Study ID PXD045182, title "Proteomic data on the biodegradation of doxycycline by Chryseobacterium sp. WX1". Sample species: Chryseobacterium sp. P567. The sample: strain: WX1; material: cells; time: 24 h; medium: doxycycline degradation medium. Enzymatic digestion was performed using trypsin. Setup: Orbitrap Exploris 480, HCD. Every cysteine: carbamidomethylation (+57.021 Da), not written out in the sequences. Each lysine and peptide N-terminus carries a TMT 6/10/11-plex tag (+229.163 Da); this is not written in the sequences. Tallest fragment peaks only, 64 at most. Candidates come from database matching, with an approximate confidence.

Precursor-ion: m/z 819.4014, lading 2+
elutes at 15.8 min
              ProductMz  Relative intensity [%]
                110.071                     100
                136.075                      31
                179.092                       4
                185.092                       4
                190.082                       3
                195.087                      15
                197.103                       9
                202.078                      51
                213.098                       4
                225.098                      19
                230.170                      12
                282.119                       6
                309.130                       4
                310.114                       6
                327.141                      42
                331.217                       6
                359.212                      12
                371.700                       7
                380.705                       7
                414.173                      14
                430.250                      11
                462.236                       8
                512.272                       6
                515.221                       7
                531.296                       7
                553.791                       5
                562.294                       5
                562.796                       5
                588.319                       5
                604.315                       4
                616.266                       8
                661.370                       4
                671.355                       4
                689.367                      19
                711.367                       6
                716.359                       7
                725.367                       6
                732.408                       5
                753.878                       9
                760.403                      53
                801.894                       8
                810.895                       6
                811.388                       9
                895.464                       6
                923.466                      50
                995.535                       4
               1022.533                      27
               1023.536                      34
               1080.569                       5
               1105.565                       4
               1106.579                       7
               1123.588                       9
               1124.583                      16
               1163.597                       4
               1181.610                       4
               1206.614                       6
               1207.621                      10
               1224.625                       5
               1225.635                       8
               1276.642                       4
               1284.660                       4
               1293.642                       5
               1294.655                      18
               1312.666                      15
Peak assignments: 190.082: y2 +GN | 327.141: y3 +H | 414.173: y4 +S | 515.221: y5 +T | 616.266: y6 +T | 359.212: b1 +E | 430.250: b2 +A | 531.296: b3 +T | 588.319: b4 +G | 689.367: b5 +T | 760.403: b6 +A | 923.466: b7 +Y | 1022.533: b8 +V | 1123.588: b9 +T | 1224.625: b10 +T | 309.130: y3-H2O | 310.114: y3-NH3 | 671.355: b5-H2O | 1105.565: b9-H2O | 1206.614: b10-H2O | 1293.642: b11-H2O | 331.217: a1 | 661.370: a5 | 732.408: a6 | 810.895: prec-NH3(2+) | 195.087: int HG | 197.103: int SH-CO | 225.098: int SH | 282.119: int SHG | 110.071: immonium H | 136.075: immonium Y | 230.170: cleaved tag | 1023.536: b8 M+1 | 1225.635: b10 M+1
Proposed sequence: EATGTAYVTTSHGN (confidence 0.99)
Mods: only the fixed ones | Theoretical neutral mass: 1636.7896 Da | Error: -0.8 ppm | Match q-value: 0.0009 | Protein match: Ribokinase (EU348_05210, A0A411DJS6) | Position in protein: 96-109 | Precursor neutral mass: 1636.788 Da